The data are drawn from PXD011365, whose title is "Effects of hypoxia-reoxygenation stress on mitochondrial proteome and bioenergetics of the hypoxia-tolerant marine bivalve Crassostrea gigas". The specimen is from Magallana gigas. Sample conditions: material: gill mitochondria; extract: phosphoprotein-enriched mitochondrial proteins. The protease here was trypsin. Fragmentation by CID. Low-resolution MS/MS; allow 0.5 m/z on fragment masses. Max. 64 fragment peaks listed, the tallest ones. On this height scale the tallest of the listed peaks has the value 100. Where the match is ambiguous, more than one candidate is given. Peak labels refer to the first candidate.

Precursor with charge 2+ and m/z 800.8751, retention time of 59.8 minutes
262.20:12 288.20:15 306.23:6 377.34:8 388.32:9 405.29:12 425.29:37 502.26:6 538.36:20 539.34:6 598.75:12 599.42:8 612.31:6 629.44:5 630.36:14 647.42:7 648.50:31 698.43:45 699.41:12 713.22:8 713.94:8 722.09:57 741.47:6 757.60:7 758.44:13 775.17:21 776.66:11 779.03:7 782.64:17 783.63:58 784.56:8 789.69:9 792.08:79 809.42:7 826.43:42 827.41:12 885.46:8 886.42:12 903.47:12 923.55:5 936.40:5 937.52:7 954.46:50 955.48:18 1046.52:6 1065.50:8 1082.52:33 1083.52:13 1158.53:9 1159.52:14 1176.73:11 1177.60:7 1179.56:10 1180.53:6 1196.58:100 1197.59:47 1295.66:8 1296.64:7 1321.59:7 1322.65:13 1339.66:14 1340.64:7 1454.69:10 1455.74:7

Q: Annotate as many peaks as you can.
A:
mz,ion
262.20,y2
288.20,b3-H2O
306.23,b3
377.34,a4
405.29,b4
425.29,y3
502.26,b5-NH3
538.36,y4
539.34,y4 M+1
598.75,y9 2+
629.44,b6-H2O
630.36,b6-NH3
647.42,b6
648.50,y10 2+
698.43,y5
699.41,y5 M+1
722.09,y11 2+
758.44,b7-NH3
792.08,parent-H2O 2+
809.42,y6-NH3
826.43,y6
827.41,y6 M+1
885.46,b8-H2O
886.42,b8-NH3
903.47,b8
936.40,y7-H2O
937.52,y7-NH3
954.46,y7
955.48,y7 M+1
1046.52,b9-NH3
1065.50,y8-NH3
1082.52,y8
1083.52,y8 M+1
1158.53,b10-H2O
1159.52,b10-NH3
1176.73,b10
1177.60,b10 M+1
1179.56,y9-NH3
1180.53,y9-NH3 M+1
1196.58,y9
1197.59,y9 M+1
1295.66,y10
1296.64,y10 M+1
1321.59,b11-H2O
1322.65,b11-NH3
1339.66,b11
1340.64,b11 M+1
1454.69,b12
1455.74,b12 M+1

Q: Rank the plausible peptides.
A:
1. GTFVNQQQC[Carbamidomethyl]LYDK, almost certain, 99%

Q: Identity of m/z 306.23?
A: The ion at m/z 306.23 is b3, corresponding to the first 3 residues (GTF), charge 1+.

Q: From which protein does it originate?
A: Fibropellin-1 (CGI_10027449, K1QDS6), residues 1089 to 1101.

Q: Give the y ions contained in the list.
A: y2, y3, y4, y5, y6, y7, y8, y9, y10 and y11.

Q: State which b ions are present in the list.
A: b3, b4, b6, b8, b10, b11 and b12.